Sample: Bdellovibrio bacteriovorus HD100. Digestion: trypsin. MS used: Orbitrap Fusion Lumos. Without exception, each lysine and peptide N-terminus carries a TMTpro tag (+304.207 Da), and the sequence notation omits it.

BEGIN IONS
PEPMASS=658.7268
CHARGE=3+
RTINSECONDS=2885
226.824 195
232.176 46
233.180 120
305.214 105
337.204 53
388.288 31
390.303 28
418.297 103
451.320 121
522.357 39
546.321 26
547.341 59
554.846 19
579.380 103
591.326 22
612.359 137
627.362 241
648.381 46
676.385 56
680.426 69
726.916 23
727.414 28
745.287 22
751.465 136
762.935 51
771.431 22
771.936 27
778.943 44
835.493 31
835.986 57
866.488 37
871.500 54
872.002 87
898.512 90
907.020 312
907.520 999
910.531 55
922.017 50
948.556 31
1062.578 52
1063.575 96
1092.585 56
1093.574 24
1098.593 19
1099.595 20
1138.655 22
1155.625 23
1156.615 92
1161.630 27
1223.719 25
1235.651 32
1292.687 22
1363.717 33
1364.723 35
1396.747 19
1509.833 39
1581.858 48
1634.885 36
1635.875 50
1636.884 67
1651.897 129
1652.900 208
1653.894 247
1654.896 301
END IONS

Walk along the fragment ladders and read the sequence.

The precursor ion at m/z 658.7268 carries charge 3+, so its neutral mass is 1973.159 Da.

We read the y series from the C-terminus, starting from water plus a proton (19.018):
y1 451.320: +432.302 = K(+304.21)
y2 522.357: +71.037 = A
y3 579.380: +57.023 = G
y4 680.426: +101.046 = T
y5 751.465: +71.039 = A
y6 866.488: +115.023 = D
From the final y ion to the full peptide (MH+): 1107.68 = an open gap

From a start of one proton (1.007), the b ions read from the N-terminal end:
b1 418.297: +417.290 = L/I with the terminal +304.21
b2 547.341: +129.044 = E
b3 676.385: +129.044 = E
b5 1223.719: +547.334 = a gap consistent with D + K(+304.21)

Given the precursor mass, the b ion at 676.385 and the y ion at 866.488 break bonds that are 432.30 apart: K(+304.21)

Spectrum assigned to LEEKDATGAK (calc. 1973.161 Da). These steps cannot tell L from I.

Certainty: high, 99%
Identified fragments: y1 = 451.320; y2 = 522.357; y3 = 579.380; y4 = 680.426; y5 = 751.465; y6 = 866.488; y9++ = 778.943; b1 = 418.297; b2 = 547.341; b3 = 676.385; b4++ = 554.846; b5 = 1223.719; b5++ = 612.359; b8++ = 726.916; a1 = 390.303; intact tag = 305.214; b8++ M+1 = 727.414